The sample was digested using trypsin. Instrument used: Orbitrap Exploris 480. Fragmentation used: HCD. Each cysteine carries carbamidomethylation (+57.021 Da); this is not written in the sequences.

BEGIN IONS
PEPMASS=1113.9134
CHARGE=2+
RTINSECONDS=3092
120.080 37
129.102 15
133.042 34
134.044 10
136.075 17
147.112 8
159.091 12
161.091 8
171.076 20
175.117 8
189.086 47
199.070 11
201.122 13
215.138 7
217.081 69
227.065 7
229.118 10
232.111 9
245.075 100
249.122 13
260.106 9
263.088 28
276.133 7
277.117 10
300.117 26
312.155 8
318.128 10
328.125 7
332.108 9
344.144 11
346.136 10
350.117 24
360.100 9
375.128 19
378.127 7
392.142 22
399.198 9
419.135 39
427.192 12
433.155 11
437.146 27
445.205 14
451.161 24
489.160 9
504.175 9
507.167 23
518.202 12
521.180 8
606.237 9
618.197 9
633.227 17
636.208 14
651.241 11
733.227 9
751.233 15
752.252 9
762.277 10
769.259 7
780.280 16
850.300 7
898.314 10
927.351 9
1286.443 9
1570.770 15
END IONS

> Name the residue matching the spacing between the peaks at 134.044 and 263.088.
The separation is 129.044, consistent with glutamate (E) at residue mass 129.043.

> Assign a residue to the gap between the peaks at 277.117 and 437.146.
The two peaks differ by 160.029; this matches cysteine (C) with carbamidomethylation, residue mass 160.031.

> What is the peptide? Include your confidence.
EFCVDEFDEDFDEVTSED
Assignment confidence: secure
Close rivals: none

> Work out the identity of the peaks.
120.080 = Imm-F, 133.042 = Imm-C(cam), 134.044 = y1, 245.075 = y2-H2O, 249.122 = a2, 263.088 = y2, 277.117 = b2, 300.117 = TSE-H2O internal, 318.128 = TSE internal, 332.108 = y3-H2O, 344.144 = VDE internal, 350.117 = y3, 360.100 = DED internal, 378.127 = DFD internal, 392.142 = DEF internal, 419.135 = b3-H2O, 433.155 = y4-H2O, 437.146 = b3, 451.161 = y4, 504.175 = CVDE internal, 507.167 = DEFD internal, 518.202 = b4-H2O, 633.227 = b5-H2O, 651.241 = b5, 762.277 = b6-H2O, 780.280 = b6, 927.351 = b7, 1286.443 = b10

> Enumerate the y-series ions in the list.
y1, y2, y3 and y4.

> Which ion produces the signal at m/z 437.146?
Peak m/z 437.146 -> b3: the first 3 residues (EFC), charge 1+.

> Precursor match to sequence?
m/z (calc) = 1113.9126; error = +0.7 ppm.

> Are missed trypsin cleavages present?
None.